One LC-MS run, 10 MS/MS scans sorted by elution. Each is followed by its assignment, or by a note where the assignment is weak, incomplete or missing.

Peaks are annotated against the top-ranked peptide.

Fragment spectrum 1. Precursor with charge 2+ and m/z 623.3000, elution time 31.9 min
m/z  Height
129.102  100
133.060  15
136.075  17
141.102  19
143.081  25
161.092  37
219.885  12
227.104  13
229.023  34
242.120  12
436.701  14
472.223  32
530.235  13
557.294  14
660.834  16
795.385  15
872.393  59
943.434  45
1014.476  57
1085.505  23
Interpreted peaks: y2 at 161.092, b8 at 872.393, b8 2+ at 436.701, b9 at 943.434, b9 2+ at 472.223, b10 at 1014.476, b11 at 1085.505, y2-H2O at 143.081
Match: KVAEDEAEAAAAA [0.90]
Modifications: none
Source protein: Amino acid transporter heavy chain SLC3A2 (SLC3A2, P08195)
Residues whose order the peaks leave open: K1-E8

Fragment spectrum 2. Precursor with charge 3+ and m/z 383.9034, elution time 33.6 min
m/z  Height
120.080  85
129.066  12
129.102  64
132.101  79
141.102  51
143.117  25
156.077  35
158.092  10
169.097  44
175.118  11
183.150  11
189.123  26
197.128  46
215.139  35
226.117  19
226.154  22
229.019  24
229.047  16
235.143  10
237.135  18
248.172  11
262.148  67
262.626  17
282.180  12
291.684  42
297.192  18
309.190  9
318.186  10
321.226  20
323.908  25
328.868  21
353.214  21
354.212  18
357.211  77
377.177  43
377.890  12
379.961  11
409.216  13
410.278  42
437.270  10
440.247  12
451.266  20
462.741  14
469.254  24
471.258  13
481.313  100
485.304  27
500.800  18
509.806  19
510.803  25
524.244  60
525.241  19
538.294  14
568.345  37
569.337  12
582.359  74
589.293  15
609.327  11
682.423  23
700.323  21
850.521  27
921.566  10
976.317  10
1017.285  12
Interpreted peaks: y1 at 132.101, y2 at 189.123, y4 at 357.211, y5 at 485.304, y6 at 582.359, y6 2+ at 291.684, b2 at 226.154, b4 at 410.278, b5 at 481.313, b6 at 568.345, b11 2+ at 509.806, b3-H2O at 321.226, b4-NH3 2+ at 197.128, b9-NH3 2+ at 437.270, b11-H2O 2+ at 500.800, int. PAG at 226.117, int. PLA at 282.180, int. KPA at 297.192, int. KPAG at 354.212, int. PLAAS at 440.247, int. PKPAG at 451.266
Match: KPLAASPKPAGL [0.99]
Modifications: none
Source protein: Microtubule-associated protein 1B (MAP1B, P46821)
Residues whose order the peaks leave open: K1-P2, L3-A4, P9-A10

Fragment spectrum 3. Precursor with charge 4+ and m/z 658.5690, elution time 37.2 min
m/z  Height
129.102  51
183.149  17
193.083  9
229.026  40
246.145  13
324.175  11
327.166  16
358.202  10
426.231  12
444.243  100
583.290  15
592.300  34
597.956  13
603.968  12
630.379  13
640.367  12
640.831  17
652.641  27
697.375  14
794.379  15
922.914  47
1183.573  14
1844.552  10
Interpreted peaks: y2 at 193.083, b2 2+ at 129.102, b11 at 1183.573, b11 2+ at 592.300, b12 2+ at 640.831, b13 2+ at 697.375, b11-H2O 2+ at 583.290
Match: KKPAEQAEETAPIEATATKEEEGSS [0.60] or something else [0.40]

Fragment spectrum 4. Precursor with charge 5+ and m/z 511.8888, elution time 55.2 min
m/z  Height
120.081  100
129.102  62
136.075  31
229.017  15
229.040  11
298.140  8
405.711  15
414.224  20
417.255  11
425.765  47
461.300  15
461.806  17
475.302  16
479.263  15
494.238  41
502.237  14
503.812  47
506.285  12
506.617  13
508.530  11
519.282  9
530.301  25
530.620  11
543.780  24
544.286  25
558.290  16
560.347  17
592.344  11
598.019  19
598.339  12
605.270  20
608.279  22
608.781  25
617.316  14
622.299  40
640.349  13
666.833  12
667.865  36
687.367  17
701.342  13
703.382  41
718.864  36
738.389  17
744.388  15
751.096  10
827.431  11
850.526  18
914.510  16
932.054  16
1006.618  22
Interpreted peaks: y4 at 494.238, y5 at 622.299, y14 2+ at 718.864, b8 at 850.526, b8 2+ at 425.765, b9 2+ at 475.302, b10 at 1006.618, b10 2+ at 503.812, b11 2+ at 560.347, b18 3+ at 598.019, b19 2+ at 932.054, y5-NH3 at 605.270, y13-NH3 2+ at 666.833, b8-NH3 2+ at 417.255
Match: KGIRPAINVGLSVSRVGSAAQTRAM[Oxidation] [0.90]
Modifications: oxidation on M25
Source protein: ATP synthase F(1) complex subunit alpha, mitochondrial (ATP5F1A, P25705)
Residues whose order the peaks leave open: K1-N8, S12-S18, T22-M25

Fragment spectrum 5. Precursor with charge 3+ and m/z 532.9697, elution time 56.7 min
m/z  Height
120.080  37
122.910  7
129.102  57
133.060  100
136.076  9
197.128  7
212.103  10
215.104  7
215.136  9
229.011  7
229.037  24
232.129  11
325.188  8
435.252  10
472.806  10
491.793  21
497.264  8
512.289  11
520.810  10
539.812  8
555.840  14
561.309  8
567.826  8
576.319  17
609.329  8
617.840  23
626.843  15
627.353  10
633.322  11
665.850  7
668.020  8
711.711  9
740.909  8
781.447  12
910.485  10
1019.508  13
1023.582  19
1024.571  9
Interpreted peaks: y1 at 133.060, y2 at 232.129, b7 at 781.447, b8 at 910.485, b9 at 1023.582, b9 2+ at 512.289, b10 2+ at 576.319, b11 2+ at 626.843, y2-NH3 at 215.104, b3-NH3 at 325.188, b11-H2O 2+ at 617.840, int. PV at 197.128, int. TL at 215.136
Match: KNVKDPVEIQTLVN [0.99]
Modifications: none
Source protein: LYR motif-containing protein 4 (LYRM4, Q9HD34)
Residues whose order the peaks leave open: K1-V7

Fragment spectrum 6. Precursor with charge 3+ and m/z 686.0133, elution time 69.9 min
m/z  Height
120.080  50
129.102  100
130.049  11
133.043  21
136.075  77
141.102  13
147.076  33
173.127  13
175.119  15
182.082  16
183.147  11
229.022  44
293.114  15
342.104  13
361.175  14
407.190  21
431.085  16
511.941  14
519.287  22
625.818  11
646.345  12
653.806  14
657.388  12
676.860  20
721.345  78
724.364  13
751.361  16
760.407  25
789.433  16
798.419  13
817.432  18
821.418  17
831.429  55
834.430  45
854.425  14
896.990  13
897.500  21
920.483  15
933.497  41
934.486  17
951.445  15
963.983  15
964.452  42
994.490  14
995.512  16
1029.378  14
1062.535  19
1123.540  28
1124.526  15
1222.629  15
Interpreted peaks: y1 at 175.119, y4 at 519.287, y6 at 721.345, y6 2+ at 361.175, y7 at 834.430, y8 at 933.497, y9 at 1062.535, b7 at 760.407, b8 at 831.429, b9 at 994.490, b10 at 1123.540, b11 at 1222.629, int. YE at 293.114, Imm-F at 120.080, Imm-Y at 136.075
Match: KFQDLGAAYEVLSDSEKR [0.90]
Modifications: none
Source protein: DnaJ homolog subfamily B member 11 (DNAJB11, Q9UBS4)
Residues whose order the peaks leave open: K1-A7, S13-D14, S15-K17

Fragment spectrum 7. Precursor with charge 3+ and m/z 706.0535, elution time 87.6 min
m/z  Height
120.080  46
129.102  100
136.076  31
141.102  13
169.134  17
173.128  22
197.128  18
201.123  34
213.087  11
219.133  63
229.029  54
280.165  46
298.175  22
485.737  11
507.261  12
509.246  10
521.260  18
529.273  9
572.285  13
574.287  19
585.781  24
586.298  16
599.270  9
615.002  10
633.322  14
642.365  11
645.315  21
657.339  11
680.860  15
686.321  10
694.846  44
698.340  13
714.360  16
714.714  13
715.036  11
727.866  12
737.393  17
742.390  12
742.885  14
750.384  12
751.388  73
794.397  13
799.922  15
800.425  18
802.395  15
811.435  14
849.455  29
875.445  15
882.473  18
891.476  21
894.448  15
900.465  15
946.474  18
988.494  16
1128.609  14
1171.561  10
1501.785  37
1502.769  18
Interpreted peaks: y2 at 219.133, b5 at 586.298, b6 at 657.339, b7 at 714.360, b12 2+ at 645.315, b13 2+ at 694.846, b14 at 1501.785, b14 2+ at 751.388, b15 2+ at 799.922, b16 2+ at 849.455, y2-H2O at 201.123, b11-NH3 2+ at 572.285, b14-H2O 2+ at 742.390, b14-NH3 2+ at 742.885, b17-NH3 2+ at 891.476, int. PVT-H2O at 280.165, int. PVT at 298.175, Imm-F at 120.080, b15 2+ iso1 at 800.425
Match: KAAWEAGKFGNEVIPVTVTV [0.90]
Modifications: none
Source protein: Acetyl-CoA acetyltransferase, mitochondrial (ACAT1, P24752)
Residues whose order the peaks leave open: K1-E5, K8-E12, T17-V18, T19-V20

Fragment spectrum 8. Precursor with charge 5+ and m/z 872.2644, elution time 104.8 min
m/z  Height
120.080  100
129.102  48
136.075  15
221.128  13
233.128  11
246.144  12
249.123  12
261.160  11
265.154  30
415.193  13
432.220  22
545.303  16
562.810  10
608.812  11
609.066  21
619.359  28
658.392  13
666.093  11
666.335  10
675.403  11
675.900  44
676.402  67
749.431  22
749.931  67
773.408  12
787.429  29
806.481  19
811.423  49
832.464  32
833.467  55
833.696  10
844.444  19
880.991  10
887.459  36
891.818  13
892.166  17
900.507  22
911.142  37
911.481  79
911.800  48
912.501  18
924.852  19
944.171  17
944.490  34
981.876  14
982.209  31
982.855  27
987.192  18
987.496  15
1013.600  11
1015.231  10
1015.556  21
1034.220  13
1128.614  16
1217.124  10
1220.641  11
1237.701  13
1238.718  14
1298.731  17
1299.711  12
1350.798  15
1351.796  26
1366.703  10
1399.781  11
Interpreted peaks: y3 at 432.220, y4 at 545.303, y5 at 658.392, y6 at 787.429, y7 at 900.507, y8 at 1013.600, y9 at 1128.614, y11 at 1298.731, y12 at 1399.781, b23 3+ at 811.423, b24 3+ at 844.444, b25 3+ at 887.459, b26 3+ at 911.142, b27 3+ at 944.171, y3-NH3 at 415.193, b26 3+ iso1 at 911.481
Match: KLSPTDNLPRGSRAHITLGC[Carbamidomethyl]AADVEAVQTGLDLLEILRQE [0.90]
Modifications: carbamidomethylation on C20
Source protein: 2',3'-cyclic-nucleotide 3'-phosphodiesterase (CNP, P09543)
Residues whose order the peaks leave open: K1-D23, G30-L31, R38-E40

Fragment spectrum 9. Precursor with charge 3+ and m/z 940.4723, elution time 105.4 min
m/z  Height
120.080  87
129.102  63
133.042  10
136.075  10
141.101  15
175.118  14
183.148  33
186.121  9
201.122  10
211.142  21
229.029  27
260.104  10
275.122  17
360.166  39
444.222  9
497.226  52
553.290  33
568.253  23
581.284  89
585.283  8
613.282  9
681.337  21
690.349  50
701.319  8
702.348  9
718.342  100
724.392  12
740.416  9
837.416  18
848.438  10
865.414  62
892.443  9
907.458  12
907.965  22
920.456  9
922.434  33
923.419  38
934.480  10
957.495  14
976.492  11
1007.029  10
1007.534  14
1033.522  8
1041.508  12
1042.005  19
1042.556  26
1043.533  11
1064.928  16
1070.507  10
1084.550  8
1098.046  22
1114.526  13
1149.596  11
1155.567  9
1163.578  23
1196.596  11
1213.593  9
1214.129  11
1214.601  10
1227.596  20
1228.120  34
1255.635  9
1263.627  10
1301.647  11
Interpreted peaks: y13 2+ at 837.416, b7 at 724.392, b10 at 1033.522, b18 2+ at 1041.508, b19 2+ at 1098.046, b20 2+ at 1163.578, b21 2+ at 1227.596, y2-H2O at 201.122, y11-H2O 2+ at 690.349, b2-NH3 at 211.142, precursor-H2O 3+ at 934.480, Imm-F at 120.080, b18 2+ iso1 at 1042.005
Match: KVPVGDQPPDIEFQIRDM[Oxidation]LMQFVT [0.90]
Modifications: oxidation on M18
Source protein: Dynamin-1 (DNM1, Q05193)
Residues whose order the peaks leave open: K1-Q7, P8-D10, E12-M18, F22-T24

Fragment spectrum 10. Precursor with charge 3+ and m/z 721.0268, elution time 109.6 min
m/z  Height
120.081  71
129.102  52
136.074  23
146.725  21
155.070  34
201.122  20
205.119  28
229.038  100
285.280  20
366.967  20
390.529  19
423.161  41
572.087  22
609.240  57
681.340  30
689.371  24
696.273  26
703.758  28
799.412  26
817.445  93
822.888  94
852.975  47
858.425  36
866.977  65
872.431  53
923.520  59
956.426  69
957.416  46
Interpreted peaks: y2 at 205.119, b4 at 423.161, b5 at 609.240, b6 at 696.273, b8 at 956.426, b15 2+ at 822.888, b16 2+ at 872.431, Imm-F at 120.081
Match: [Acetyl]-GDHAWSFLKDFLAGGVAAAVS [0.90]
Modifications: acetylation on the N-terminus
Source protein: ADP/ATP translocase 1 (SLC25A4, P12235)
Residues whose order the peaks leave open: G1-A4, F7-L8, K9-G15, V20-S21

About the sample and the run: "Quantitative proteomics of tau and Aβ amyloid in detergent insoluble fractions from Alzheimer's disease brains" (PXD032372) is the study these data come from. In terms of species, the sample is from Homo sapiens. The protein sample was treated with Lys-N for digestion. The instrument was Orbitrap Eclipse, and the fragmentation method was HCD.